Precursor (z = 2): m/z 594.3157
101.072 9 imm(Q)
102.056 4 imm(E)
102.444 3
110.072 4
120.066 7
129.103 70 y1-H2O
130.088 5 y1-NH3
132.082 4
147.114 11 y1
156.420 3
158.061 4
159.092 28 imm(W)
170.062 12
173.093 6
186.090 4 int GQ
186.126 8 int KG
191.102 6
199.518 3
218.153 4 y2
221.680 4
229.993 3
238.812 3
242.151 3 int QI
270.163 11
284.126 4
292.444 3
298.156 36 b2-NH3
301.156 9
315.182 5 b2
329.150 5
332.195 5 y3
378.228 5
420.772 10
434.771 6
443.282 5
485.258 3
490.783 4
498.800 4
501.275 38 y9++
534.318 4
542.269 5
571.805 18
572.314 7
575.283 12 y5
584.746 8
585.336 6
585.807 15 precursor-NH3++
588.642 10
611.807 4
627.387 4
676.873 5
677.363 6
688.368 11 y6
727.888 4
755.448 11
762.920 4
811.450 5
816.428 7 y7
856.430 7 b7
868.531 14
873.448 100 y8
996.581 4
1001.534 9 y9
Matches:
  WKGQINENAK	0.99
Formula: C52H82N16O16; Calculated monoisotopic mass: 1186.6095 Da; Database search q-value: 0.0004

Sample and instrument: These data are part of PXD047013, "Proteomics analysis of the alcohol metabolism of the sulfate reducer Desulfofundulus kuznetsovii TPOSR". organism=Desulfofundulus sp. TPOSR. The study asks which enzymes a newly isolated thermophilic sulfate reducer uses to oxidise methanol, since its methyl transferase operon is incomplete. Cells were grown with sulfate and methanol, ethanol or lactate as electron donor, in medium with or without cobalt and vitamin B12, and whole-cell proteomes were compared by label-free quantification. Experimental condition: strain: TPOSR (DSM 110707); genome: GCF_011393055.1; material: cells; treatment: methanol (20 mM) as electron donor; time: mid-exponential phase. Protease used: trypsin. Acquisition: HCD on Orbitrap Exploris 480.